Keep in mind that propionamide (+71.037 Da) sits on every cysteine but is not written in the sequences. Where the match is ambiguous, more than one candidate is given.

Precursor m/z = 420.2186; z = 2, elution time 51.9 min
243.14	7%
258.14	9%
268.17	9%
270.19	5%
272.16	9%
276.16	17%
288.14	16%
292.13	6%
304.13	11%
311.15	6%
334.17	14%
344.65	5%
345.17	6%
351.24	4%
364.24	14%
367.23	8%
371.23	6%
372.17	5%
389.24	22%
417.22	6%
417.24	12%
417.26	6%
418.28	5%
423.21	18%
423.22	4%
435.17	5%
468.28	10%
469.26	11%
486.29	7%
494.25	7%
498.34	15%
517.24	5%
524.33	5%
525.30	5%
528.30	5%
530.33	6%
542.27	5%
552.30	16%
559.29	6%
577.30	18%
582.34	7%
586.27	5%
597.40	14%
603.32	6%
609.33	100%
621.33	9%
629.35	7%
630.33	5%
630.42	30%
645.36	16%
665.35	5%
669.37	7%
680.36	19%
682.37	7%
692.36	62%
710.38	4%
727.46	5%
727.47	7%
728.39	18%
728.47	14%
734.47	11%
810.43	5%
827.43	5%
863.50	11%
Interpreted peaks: 692.36 is y6, 389.24 is y3, 276.16 is y2, 552.30 is y4, 288.14 is b3, 304.13 is internal AS[Dehydrated]Y, 258.14 is y2-H2O, 621.33 is y5, 603.32 is y5-H2O, 371.23 is y3-H2O
What it could be: {"FAS[Dehydrated]YIEK": "good"}
PTMs: dehydration on S3; Elemental formula: C41H58N8O11; Calculated monoisotopic mass: 838.4225 Da; Mass error: +0.2 ppm; Explained intensity: 24%; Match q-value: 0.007; Organism: Homo sapiens; Order not fixed by the main ion series: E6-K7

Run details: Species: Homo sapiens. Conditions of this sample: material: cerebral cortex; clinical group: chronic traumatic encephalopathy; extract: sarkosyl-insoluble fraction. The sample was digested using trypsin. Mass spectrometer used: timsTOF Pro.